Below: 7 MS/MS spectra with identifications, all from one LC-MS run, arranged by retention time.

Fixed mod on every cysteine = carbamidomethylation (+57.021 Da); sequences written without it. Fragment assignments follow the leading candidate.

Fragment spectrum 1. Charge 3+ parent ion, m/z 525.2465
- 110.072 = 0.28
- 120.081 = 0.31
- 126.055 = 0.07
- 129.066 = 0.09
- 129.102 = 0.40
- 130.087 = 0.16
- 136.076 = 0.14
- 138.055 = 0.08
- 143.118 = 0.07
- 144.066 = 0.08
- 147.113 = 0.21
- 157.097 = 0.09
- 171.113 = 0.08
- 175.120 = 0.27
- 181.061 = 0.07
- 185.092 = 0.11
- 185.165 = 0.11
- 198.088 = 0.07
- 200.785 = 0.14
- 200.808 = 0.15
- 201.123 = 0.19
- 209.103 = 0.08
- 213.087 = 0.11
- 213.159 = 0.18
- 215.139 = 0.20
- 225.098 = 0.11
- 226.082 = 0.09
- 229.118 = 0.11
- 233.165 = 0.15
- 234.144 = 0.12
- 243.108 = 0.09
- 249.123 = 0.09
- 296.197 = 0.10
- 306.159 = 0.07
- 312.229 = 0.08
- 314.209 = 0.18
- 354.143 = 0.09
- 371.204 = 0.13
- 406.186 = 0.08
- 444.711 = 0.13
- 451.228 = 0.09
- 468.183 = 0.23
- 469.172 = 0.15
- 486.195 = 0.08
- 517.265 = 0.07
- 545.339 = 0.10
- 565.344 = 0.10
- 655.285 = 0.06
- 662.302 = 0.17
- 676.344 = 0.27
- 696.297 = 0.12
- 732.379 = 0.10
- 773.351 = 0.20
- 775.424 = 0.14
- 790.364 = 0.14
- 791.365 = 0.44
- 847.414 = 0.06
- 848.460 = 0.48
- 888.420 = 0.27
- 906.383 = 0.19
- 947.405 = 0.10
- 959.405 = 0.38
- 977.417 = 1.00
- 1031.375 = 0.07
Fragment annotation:
m/z 147.113: y1
m/z 234.144: y2
m/z 371.204: y3
m/z 676.344: y6
m/z 791.365: y7
m/z 888.420: y8
m/z 444.711: y8^2
m/z 243.108: b2
m/z 486.195: b4
m/z 129.102: y1-18
m/z 130.087: y1-17
m/z 773.351: y7-18
m/z 225.098: b2-18
m/z 226.082: b2-17
m/z 354.143: b3-17
m/z 468.183: b4-18
m/z 469.172: b4-17
m/z 655.285: internal-PDGTFH
m/z 110.072: Imm-H
m/z 120.081: Imm-F
Top candidate: QNQDISPDGTFHSK
Reliability: 0.99
Close rivals: none close
Elemental formula: C66H100N20O25
Calculated monoisotopic mass: 1572.7168 Da
Neutral mass: 1572.718 Da
Order not shown by the fragments: Q1-N2, Q3-D4, I5-S6, G9-F11

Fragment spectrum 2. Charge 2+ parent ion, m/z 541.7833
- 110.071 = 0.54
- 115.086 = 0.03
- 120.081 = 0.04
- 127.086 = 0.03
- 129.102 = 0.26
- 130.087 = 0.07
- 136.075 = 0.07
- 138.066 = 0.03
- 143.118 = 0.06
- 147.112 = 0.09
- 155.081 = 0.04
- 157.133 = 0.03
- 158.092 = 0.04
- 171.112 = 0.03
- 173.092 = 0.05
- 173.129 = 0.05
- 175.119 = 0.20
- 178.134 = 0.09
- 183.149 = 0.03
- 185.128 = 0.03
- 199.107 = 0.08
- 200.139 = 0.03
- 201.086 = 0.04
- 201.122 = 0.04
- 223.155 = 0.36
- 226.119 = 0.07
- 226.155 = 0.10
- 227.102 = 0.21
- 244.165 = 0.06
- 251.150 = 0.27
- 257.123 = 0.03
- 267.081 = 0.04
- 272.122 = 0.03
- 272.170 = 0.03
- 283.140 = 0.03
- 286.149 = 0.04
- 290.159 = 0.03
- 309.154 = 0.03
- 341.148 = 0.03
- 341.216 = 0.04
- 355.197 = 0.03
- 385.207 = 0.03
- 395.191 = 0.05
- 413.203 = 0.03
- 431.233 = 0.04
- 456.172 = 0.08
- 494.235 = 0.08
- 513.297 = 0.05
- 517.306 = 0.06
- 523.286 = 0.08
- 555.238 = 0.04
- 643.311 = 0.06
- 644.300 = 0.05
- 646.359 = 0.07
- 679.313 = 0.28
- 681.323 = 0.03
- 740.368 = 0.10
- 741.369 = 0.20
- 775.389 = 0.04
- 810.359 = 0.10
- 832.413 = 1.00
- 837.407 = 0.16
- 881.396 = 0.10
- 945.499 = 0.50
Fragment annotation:
m/z 175.119: y1
m/z 517.306: y4
m/z 775.389: y6
m/z 832.413: y7
m/z 945.499: y8
m/z 251.150: b2
m/z 158.092: y1-17
m/z 286.149: y2-17
m/z 290.159: b3-18
m/z 223.155: a2
m/z 143.118: internal-LG-28
m/z 171.112: internal-LG
m/z 110.071: Imm-H
Top candidate: HLGEETLQR
Reliability: 0.99
Close rivals: none close
Elemental formula: C45H75N15O16
Calculated monoisotopic mass: 1081.5516 Da
Neutral mass: 1081.552 Da
Order not shown by the fragments: T6-Q8

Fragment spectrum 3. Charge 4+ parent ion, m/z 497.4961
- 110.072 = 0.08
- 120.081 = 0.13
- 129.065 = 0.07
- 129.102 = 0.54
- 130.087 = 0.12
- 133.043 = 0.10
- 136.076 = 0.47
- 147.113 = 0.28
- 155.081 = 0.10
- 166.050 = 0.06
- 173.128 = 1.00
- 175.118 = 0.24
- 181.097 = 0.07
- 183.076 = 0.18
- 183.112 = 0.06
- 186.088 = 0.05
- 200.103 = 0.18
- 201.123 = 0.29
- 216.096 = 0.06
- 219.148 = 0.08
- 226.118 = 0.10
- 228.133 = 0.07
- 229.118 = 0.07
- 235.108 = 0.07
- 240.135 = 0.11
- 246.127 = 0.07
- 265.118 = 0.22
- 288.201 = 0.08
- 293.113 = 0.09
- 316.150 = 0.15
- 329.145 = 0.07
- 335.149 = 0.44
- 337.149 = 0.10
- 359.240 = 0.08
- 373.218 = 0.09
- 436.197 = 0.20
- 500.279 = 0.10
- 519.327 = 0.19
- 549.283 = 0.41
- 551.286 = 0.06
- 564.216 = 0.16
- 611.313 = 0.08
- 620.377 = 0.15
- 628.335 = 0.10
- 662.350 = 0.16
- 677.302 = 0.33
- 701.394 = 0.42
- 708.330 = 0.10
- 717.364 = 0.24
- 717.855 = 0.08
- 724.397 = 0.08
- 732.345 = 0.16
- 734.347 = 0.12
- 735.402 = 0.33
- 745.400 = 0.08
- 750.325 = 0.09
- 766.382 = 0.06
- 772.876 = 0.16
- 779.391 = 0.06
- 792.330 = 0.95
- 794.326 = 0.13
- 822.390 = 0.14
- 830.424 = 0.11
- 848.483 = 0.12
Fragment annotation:
m/z 147.113: y1
m/z 717.364: y12^2
m/z 200.103: b2
m/z 329.145: b3
m/z 129.102: y1-18
m/z 130.087: y1-17
m/z 551.286: y9-18^2
m/z 772.876: y13-17^2
m/z 183.076: b2-17
Top candidate: AQEPQGQEEKKEEESLK
Reliability: 0.90
Close rivals: none close
Elemental formula: C82H135N23O34
Calculated monoisotopic mass: 1985.9542 Da
Neutral mass: 1985.955 Da
Order not shown by the fragments: A1-Q2, P4-Q5, G6-L16

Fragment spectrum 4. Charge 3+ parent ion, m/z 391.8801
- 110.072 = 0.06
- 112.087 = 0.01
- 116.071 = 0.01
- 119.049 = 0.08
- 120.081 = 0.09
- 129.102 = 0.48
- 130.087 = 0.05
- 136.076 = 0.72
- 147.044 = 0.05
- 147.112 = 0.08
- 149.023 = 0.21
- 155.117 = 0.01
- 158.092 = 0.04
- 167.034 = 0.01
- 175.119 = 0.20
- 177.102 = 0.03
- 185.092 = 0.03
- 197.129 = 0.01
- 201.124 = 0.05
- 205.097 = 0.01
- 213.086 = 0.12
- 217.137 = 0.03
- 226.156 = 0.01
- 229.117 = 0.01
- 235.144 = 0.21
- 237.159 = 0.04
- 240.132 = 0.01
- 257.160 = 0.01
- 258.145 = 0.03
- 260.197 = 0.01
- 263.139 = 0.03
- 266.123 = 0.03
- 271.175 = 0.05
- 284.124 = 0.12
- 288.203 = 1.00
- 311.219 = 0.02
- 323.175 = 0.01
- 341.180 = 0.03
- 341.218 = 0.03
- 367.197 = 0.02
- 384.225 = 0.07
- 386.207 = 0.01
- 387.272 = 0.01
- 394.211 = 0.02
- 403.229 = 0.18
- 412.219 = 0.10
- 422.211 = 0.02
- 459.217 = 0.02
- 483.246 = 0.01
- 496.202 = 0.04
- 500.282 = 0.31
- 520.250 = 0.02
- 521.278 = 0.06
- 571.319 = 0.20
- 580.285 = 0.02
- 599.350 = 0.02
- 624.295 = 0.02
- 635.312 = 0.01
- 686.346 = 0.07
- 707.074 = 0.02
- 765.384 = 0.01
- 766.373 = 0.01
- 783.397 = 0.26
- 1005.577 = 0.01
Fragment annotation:
m/z 175.119: y1
m/z 288.203: y2
m/z 403.229: y3
m/z 500.282: y4
m/z 571.319: y5
m/z 686.346: y6
m/z 783.397: y7
m/z 263.139: b2
m/z 386.207: b7^2
m/z 158.092: y1-17
m/z 271.175: y2-17
m/z 765.384: y7-18
m/z 766.373: y7-17
m/z 235.144: a2
m/z 185.092: internal-PD-28
m/z 201.124: internal-DI-28
m/z 213.086: internal-PD
m/z 226.156: internal-KP
m/z 229.117: internal-DI
m/z 284.124: internal-PDA
m/z 341.180: internal-KPD
m/z 412.219: internal-KPDA
m/z 496.202: internal-PDAPD
m/z 112.087: Imm-R-17
m/z 136.076: Imm-Y
Top candidate: YVKPDAPDIR
Reliability: 0.99
Close rivals: none close
Elemental formula: C53H84N14O16
Calculated monoisotopic mass: 1172.6190 Da
Neutral mass: 1172.618 Da
Order not shown by the fragments: Y1-V2

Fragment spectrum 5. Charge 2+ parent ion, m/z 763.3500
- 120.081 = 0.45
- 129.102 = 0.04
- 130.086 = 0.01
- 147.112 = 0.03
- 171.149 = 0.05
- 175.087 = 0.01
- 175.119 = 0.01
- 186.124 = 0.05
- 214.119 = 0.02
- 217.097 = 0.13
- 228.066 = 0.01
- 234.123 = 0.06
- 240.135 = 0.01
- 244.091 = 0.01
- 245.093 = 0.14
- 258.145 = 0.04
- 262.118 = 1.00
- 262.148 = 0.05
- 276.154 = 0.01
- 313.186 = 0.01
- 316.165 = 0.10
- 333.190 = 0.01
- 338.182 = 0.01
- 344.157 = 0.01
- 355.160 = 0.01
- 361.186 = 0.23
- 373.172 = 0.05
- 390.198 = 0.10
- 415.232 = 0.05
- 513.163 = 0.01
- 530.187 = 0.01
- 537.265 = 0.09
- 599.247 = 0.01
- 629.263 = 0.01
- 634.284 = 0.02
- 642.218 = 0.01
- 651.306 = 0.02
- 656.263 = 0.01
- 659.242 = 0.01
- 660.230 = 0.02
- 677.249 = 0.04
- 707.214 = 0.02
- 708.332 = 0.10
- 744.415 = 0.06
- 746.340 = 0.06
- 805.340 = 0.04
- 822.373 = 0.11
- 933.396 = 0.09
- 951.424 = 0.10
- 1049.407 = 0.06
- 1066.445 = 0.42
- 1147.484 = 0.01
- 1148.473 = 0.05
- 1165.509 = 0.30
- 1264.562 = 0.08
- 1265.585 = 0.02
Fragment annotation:
m/z 147.112: y1
m/z 276.154: y2
m/z 390.198: y3
m/z 537.265: y4
m/z 651.306: y5
m/z 708.332: y6
m/z 822.373: y7
m/z 951.424: y8
m/z 1066.445: y9
m/z 1165.509: y10
m/z 1264.562: y11
m/z 262.118: b2
m/z 361.186: b3
m/z 129.102: y1-18
m/z 130.086: y1-17
m/z 258.145: y2-18
m/z 373.172: y3-17
m/z 634.284: y5-17
m/z 805.340: y7-17
m/z 933.396: y8-18
m/z 1049.407: y9-17
m/z 1147.484: y10-18
m/z 1148.473: y10-17
m/z 245.093: b2-17
m/z 344.157: b3-17
m/z 234.123: a2
m/z 333.190: a3
m/z 186.124: internal-NV-28
m/z 214.119: internal-NV
m/z 244.091: internal-EN
m/z 313.186: internal-NVV
m/z 120.081: Imm-F
Top candidate: FNVVDENGNFNEK
Reliability: 0.99
Close rivals: none close
Elemental formula: C66H96N18O24
Calculated monoisotopic mass: 1524.6845 Da
Neutral mass: 1524.685 Da
Order not shown by the fragments: F1-N2

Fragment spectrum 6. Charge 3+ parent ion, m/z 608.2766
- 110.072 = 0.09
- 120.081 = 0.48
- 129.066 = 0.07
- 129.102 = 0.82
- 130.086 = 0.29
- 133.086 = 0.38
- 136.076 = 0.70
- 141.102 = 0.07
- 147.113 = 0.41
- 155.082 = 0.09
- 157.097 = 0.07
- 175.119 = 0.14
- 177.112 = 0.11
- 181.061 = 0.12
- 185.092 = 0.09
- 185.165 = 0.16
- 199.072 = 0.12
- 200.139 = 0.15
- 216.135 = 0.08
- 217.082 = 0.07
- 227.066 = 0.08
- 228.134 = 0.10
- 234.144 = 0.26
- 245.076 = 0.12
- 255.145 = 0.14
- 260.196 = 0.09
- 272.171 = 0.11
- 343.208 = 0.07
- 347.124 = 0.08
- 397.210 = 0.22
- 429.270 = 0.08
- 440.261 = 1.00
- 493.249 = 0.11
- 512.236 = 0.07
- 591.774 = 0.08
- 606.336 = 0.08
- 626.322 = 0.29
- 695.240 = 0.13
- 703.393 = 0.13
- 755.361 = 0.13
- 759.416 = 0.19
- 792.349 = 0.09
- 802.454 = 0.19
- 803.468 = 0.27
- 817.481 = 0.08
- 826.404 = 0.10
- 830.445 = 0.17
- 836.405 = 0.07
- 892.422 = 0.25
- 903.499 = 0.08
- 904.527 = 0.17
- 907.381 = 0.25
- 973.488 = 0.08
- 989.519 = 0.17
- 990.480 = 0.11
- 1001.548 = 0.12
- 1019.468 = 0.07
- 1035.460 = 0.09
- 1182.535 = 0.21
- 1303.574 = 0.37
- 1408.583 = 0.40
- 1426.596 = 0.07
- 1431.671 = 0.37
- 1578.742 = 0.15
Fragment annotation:
m/z 147.113: y1
m/z 234.144: y2
m/z 397.210: y3
m/z 512.236: y4
m/z 1303.574: y10
m/z 1431.671: y11
m/z 1578.742: y12
m/z 245.076: b2
m/z 1019.468: b8
m/z 1426.596: b11
m/z 129.102: y1-18
m/z 130.086: y1-17
m/z 216.135: y2-18
m/z 227.066: b2-18
m/z 1408.583: b11-18
m/z 217.082: a2
m/z 120.081: Imm-F
m/z 136.076: Imm-Y
Top candidate: EDFKDRIDEYDYSK
Reliability: 0.99
Close rivals: none close
Elemental formula: C80H115N19O30
Calculated monoisotopic mass: 1821.8057 Da
Neutral mass: 1821.808 Da
Order not shown by the fragments: E1-D2, D5-D8, E9-Y10

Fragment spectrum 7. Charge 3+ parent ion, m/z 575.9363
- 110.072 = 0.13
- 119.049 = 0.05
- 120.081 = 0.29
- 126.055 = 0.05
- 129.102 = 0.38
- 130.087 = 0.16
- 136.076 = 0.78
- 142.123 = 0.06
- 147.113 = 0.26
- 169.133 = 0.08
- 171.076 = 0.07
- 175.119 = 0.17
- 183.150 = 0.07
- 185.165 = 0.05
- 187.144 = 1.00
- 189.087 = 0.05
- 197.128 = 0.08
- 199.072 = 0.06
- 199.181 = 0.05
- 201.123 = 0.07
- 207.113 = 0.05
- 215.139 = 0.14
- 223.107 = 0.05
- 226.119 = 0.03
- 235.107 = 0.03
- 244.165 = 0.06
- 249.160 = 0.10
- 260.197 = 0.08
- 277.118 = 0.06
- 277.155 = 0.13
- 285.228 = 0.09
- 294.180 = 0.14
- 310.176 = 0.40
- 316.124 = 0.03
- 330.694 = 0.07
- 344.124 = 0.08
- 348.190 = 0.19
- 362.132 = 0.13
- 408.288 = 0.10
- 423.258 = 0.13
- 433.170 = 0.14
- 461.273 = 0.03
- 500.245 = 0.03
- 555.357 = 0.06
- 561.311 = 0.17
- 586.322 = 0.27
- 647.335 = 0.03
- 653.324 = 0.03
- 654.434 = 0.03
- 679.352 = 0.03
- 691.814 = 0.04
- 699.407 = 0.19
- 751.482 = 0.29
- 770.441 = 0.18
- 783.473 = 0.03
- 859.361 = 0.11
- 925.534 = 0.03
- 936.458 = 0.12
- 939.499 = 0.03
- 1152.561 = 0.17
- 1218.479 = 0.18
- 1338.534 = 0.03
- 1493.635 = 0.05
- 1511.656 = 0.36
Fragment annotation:
m/z 147.113: y1
m/z 294.180: y2
m/z 653.324: y6
m/z 1152.561: y10
m/z 691.814: y12^2
m/z 1511.656: y13
m/z 215.139: b2
m/z 129.102: y1-18
m/z 130.087: y1-17
m/z 277.155: y2-17
m/z 1493.635: y13-18
m/z 197.128: b2-18
m/z 187.144: a2
m/z 500.245: internal-DDLR
m/z 120.081: Imm-F
Top candidate: TLEDDLRDDTSGNFK
Reliability: 0.90
Close rivals: none close
Elemental formula: C71H112N20O30
Calculated monoisotopic mass: 1724.7853 Da
Neutral mass: 1724.787 Da
Order not shown by the fragments: T1-L2, L6-D9, T10-N13

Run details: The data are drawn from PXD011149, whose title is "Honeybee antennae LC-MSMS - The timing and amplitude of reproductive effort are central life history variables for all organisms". The specimen is from Apis mellifera. Enzyme: trypsin. The data come from Q Exactive.